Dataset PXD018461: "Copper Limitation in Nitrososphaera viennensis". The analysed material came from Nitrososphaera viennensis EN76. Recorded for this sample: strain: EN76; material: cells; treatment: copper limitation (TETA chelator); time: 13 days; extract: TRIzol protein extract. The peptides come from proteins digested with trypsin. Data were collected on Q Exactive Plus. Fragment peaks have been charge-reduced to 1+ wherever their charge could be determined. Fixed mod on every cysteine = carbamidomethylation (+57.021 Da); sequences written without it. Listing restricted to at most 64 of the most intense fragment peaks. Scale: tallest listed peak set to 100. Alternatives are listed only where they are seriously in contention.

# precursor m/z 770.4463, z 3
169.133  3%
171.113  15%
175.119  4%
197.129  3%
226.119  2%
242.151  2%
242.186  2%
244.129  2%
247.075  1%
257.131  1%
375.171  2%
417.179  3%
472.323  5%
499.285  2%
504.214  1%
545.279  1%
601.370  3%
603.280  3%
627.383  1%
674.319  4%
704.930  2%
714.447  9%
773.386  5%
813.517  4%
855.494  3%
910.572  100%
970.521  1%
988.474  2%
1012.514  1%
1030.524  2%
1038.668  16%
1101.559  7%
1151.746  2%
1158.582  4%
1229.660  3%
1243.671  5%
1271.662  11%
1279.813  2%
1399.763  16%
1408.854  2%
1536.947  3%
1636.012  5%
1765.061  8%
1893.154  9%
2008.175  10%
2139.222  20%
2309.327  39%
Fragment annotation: 169.133 int PV-CO, 171.113 b2, 175.119 y1, 197.129 int PV, 242.151 int QI, 242.186 int IK, 244.129 int DK, 247.075 int MD, 375.171 int MDK, 417.179 b4, 472.323 y4, 499.285 int KEQI, 504.214 int MDKE, 545.279 b5, 601.370 y5, 674.319 b6, 704.930 y12++, 714.447 y6, 773.386 b7, 813.517 y7, 910.572 y8, 1012.514 b9-H2O, 1030.524 b9, 1038.668 y9, 1151.746 y10, 1158.582 b10, 1243.671 a11, 1271.662 b11, 1279.813 y11, 1399.763 b12, 1408.854 y12, 1536.947 y13, 1636.012 y14, 1765.061 y15, 1893.154 y16, 2008.175 y17, 2139.222 y18, 2309.327 p
Best match: AVMDKEVKEQIKPVLEAILR
Match probability: 0.99
Calculated mass: 2308.3188 Da | Mass error: -0.8 ppm | Matched intensity: 94% | Cleavages seen: 16 of 19 | Protein match: Uncharacterized protein (NVIE_010520, A0A060HF58) | Position in protein: 45-64 | Species: Nitrososphaera viennensis | Order not fixed by the main ion series: A1-V2, A17-L19